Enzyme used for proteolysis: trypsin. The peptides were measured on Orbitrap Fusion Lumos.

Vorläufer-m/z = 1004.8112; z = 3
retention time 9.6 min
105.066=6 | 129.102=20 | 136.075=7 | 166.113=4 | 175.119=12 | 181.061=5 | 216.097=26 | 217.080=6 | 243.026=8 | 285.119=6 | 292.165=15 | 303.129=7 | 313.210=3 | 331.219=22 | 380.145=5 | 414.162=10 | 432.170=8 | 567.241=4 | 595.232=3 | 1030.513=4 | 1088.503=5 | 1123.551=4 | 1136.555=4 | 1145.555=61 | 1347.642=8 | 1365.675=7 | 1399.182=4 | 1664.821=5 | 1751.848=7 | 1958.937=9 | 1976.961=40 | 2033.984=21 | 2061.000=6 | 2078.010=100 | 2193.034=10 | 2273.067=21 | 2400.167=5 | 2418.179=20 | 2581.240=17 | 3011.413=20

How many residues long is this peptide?
Peptide length = 26 residues.

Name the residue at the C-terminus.
R, that is, arginine.

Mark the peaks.
175.119 (y1 +R), 331.219 (y2 +R), 166.113 (y2^2), 1365.675 (y11), 1664.821 (y14 +GLE), 1751.848 (y15 +S), 1976.961 (y17 +PQ), 2078.010 (y18 +T), 2193.034 (y19 +D), 1145.555 (y20^2 +P), 2418.179 (y21 +K), 2581.240 (y22 +Y), 216.097 (b2 +SQ), 303.129 (b3 +S), 432.170 (b4 +E), 595.232 (b5 +Y), 313.210 (y2-H2O), 1958.937 (y17-H2O), 2061.000 (y18-NH3), 1088.503 (y19-NH3^2), 2273.067 (y20-NH3), 2400.167 (y21-H2O), 285.119 (b3-H2O), 414.162 (b4-H2O), 567.241 (a5), 217.080 (int SE), 292.165 (int YK), 380.145 (int SEY), 136.075 (immonium Y)

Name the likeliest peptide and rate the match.
SQSEYKPDTPQSGLEYSGIQELEDRR [99%]

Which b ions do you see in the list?
b2, b3, b4 and b5.